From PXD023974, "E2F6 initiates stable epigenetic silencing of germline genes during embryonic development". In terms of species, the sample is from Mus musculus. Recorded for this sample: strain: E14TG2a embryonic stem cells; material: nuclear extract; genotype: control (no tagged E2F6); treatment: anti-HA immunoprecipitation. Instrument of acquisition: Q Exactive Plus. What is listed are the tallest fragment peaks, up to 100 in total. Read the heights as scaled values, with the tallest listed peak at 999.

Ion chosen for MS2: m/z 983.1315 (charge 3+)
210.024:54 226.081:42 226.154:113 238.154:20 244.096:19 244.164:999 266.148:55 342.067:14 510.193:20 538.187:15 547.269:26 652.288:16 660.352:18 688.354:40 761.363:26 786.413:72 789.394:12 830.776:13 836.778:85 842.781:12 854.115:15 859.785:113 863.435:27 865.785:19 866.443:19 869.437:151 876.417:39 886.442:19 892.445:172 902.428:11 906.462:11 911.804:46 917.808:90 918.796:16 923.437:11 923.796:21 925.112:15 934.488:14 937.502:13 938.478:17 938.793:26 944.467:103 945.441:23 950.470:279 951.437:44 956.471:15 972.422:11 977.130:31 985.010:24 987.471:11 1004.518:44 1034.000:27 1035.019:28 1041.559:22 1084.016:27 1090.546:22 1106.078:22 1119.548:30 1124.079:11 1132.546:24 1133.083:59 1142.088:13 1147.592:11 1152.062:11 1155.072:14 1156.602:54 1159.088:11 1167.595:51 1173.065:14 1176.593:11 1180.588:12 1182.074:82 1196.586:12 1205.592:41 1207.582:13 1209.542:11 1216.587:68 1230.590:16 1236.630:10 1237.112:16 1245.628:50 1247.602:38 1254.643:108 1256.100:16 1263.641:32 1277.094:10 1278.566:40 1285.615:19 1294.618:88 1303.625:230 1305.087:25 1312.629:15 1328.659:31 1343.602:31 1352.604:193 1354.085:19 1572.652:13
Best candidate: SSS(+79.97)PVTELTARS(+79.97)PVKQDKSEISTDPK [likely]; else S(+79.97)SSPVTELTARS(+79.97)PVKQDKSEISTDPK [long shot]; else SS(+79.97)SPVTELTARS(+79.97)PVKQDKSEISTDPK [long shot]
Source protein: Serine/arginine repetitive matrix protein 2 (Srrm2, Q8BTI8); Taxon: Mus musculus
Fragment assignments for the leading candidate:
226.154  y2-H2O
244.096  internal-QD
244.164  y2
342.067  b3
510.193  a5
538.187  b5
547.269  y5
660.352  y6
688.354  y12++
786.413  y14++
789.394  y7
869.437  y23+++
923.437  b17-H3PO4++
925.112  y24+++
934.488  y17-H3PO4++
950.470  precursor-H3PO4+++
972.422  b17++
985.010  y18-H3PO4++
1004.518  y9
1034.000  y18++
1041.559  y19-H3PO4++
1090.546  y19++
1106.078  y20-H3PO4++
1119.548  y10
1152.062  b21-H3PO4++
1155.072  y20++
1156.602  y21-H3PO4++
1196.586  y21-H2O++
1205.592  y21++
1209.542  b11
1247.602  y11
1278.566  b12-H3PO4
1343.602  b24-H2O++
1352.604  b24++
1572.652  b14